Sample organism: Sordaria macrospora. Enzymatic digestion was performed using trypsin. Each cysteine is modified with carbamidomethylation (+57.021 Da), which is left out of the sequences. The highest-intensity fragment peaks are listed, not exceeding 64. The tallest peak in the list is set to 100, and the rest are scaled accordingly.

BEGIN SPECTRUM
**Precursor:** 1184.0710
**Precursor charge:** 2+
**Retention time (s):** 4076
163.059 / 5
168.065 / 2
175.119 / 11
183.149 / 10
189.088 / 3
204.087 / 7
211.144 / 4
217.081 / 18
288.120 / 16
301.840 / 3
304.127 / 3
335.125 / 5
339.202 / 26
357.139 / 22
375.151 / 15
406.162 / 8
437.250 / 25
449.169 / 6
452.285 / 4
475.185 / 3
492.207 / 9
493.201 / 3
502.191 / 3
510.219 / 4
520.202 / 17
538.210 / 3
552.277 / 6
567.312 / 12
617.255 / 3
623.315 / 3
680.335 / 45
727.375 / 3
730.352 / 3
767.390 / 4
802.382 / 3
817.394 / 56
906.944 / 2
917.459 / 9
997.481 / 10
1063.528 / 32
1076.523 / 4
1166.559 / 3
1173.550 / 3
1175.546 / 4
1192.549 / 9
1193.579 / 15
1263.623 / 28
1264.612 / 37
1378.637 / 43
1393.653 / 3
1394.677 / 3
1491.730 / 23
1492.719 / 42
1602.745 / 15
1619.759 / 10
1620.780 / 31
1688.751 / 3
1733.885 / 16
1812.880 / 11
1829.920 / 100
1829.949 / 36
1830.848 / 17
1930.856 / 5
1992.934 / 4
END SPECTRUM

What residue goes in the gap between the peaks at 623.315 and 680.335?
They sit 57.020 apart, and that matches glycine (G) (residue mass 57.021).

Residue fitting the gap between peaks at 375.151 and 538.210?
The interval measures 163.059 and matches tyrosine (Y), residue mass 163.063.

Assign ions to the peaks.
- y1 +R, 175.119
- y3 +YV, 437.250
- y4 +D, 552.277
- y5 +A, 623.315
- y6 +G, 680.335
- y7 +H, 817.394
- y9 +FV, 1063.528
- y11 +AE, 1263.623
- y12 +D, 1378.637
- y13 +L, 1491.730
- y14 +Q, 1619.759
- y16 +PI, 1829.920
- b2 +SE, 217.081
- b3 +A, 288.120
- b4 +S, 375.151
- b5 +Y, 538.210
- b11, 1175.546
- b18, 1930.856
- y14-NH3, 1602.745
- y16-NH3, 1812.880
- y16-NH3 2+, 906.944
- b4-H2O, 357.139
- b5-H2O, 520.202
- b6-H2O, 617.255
- a2, 189.088
- a5, 510.219
- int. PI-CO, 183.149
- int. PI, 211.144
- int. PIQ, 339.202
- int. PIQL, 452.285
- int. PIQLD, 567.312

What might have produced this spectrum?
  SEASYPIQLDAEFVHGADYVR - 99%

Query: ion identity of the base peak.
The ion at m/z 1829.920 is y16, corresponding to the last 16 residues (PIQLDAEFVHGADYVR), charge 1+.